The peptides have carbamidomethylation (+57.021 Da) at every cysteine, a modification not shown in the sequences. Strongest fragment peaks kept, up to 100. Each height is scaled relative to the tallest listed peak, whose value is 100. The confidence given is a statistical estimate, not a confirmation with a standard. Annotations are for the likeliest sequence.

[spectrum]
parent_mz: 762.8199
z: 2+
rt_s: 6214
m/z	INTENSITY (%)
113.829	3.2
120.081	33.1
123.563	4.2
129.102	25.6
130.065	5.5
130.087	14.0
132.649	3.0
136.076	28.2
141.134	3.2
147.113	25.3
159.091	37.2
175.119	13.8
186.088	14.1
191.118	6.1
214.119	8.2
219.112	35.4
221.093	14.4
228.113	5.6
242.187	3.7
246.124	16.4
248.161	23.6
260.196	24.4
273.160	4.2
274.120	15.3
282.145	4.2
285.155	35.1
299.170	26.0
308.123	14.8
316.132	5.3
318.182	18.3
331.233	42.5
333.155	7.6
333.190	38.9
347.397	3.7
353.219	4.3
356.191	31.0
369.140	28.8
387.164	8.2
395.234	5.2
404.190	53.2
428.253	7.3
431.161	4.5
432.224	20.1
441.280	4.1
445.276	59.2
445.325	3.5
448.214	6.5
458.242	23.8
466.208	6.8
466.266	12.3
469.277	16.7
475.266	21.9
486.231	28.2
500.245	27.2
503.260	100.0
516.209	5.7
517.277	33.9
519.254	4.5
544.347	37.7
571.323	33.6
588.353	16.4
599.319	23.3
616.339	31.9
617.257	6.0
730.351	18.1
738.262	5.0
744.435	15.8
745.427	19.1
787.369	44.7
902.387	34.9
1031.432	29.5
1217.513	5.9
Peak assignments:
- Y immonium, 136.08
- W immonium, 159.09
- y(1), 175.12
- b(2), 221.09
- b(3), 308.12
- y(3), 333.19
- y(4), 448.21
- y(5), 519.25
- y(7), 730.35
- b(6), 738.26
- y(8), 787.37
- y(9), 902.39
- y(10), 1031.43
- y(11), 1217.51
What it could be:
1) YGSWEDGPNADGTR (confidence 99%)
Error: -1.6 ppm | Matched intensity: 21% | Bond coverage: 10 of 13 | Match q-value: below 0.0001 | Protein match: Cleft lip and palate transmembrane protein 1 (TRIADDRAFT_49806, B3RJJ1) | Location: 74-87 | Neutral mass: 1523.625 Da | Order not fixed by the main ion series: Y1-G2, P8-N9, G12-T13

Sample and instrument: Sample: Trichoplax sp. H2. Proteolysis: trypsin. Recorded with HCD fragmentation (instrument: Q Exactive).